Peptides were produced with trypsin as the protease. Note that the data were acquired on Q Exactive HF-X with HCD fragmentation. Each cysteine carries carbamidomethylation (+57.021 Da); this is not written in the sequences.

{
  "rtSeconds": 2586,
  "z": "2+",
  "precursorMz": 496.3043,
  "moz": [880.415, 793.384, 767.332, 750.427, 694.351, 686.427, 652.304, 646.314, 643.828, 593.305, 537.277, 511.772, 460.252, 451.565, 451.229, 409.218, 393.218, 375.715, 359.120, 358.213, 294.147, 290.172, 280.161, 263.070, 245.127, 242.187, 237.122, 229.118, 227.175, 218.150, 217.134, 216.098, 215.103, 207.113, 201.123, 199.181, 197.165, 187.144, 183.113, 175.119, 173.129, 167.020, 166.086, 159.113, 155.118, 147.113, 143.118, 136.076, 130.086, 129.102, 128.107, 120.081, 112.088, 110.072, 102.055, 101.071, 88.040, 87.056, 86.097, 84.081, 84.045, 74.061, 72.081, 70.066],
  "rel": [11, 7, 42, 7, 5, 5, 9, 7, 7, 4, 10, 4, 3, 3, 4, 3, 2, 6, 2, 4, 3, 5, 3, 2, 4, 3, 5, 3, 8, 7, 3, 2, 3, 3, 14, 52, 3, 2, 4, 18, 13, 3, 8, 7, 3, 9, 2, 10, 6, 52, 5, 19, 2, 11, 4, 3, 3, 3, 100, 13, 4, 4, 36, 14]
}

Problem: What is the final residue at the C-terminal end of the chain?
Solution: K, lysine.

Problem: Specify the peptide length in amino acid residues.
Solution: Its length is 8 residues.

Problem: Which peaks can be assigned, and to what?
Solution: 147.113: y(1) +K, 294.147: y(2) +M(ox), 393.218: y(3) +V, 750.427: y(6) +PFI, 375.715: y(6)^2+, 242.187: b(2) +KI, 129.102: y(1)-18, 130.086: y(1)-17, 686.427: y(6)-64, 358.213: internal-IPF, 70.066: immonium P, 72.081: immonium V, 84.081: immonium K-17, 86.097: immonium L/I, 120.081: immonium F

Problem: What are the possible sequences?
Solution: KIPFIVM(ox)K
Probability correct: 0.98

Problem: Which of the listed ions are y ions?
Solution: y1, y2, y3 and y6.

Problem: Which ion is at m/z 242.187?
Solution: The ion b(2) accounts for m/z 242.187: the first 2 residues (KI), charge 1+.